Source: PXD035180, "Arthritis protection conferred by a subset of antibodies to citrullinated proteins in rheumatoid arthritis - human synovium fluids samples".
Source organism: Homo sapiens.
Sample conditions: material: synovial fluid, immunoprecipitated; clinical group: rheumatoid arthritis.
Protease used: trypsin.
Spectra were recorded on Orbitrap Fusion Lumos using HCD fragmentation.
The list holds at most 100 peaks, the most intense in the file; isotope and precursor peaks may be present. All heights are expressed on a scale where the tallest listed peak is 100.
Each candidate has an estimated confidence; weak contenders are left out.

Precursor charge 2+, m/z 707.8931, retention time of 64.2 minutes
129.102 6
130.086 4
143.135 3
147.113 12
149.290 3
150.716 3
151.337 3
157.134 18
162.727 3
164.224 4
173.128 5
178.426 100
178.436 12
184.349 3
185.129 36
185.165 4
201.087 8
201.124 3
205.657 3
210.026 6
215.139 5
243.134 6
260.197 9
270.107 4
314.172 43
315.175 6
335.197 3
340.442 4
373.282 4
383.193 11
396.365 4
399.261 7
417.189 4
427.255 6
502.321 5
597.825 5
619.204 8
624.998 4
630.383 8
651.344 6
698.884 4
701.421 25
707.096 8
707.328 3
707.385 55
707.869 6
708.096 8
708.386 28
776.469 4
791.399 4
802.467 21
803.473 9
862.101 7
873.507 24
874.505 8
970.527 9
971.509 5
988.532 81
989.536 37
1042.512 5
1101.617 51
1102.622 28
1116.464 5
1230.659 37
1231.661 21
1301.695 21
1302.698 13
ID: IAELS(fo)ATAQEIIK (prob. 0.90)
Modified residues: formylation on S5
Theoretical neutral mass: 1413.7715 Da
Precursor error: +0.1 ppm
Matched intensity: 63%
Bonds covered: 12 of 12
Taxon: Homo sapiens
Order not fixed by the main ion series: none
Matched peaks: y1-18 = 129.102, y1-17 = 130.086, y1 = 147.113, a2 = 157.134, b2 = 185.129, int AE = 201.087, int EL-28 = 215.139, int EL = 243.134, y2 = 260.197, b3 = 314.172, b3 iso1 = 315.175, y3 = 373.282, a4 = 399.261, b4 = 427.255, y4 = 502.321, y5 = 630.383, p-18^2 = 698.884, y6 = 701.421, y7 = 802.467, y7 iso1 = 803.473, y8 = 873.507, y8 iso1 = 874.505, y9-18 = 970.527, y9-17 = 971.509, y9 = 988.532, y9 iso1 = 989.536, b10 = 1042.512, y10 = 1101.617, y10 iso1 = 1102.622, y11 = 1230.659, y11 iso1 = 1231.661, y12 = 1301.695, y12 iso1 = 1302.698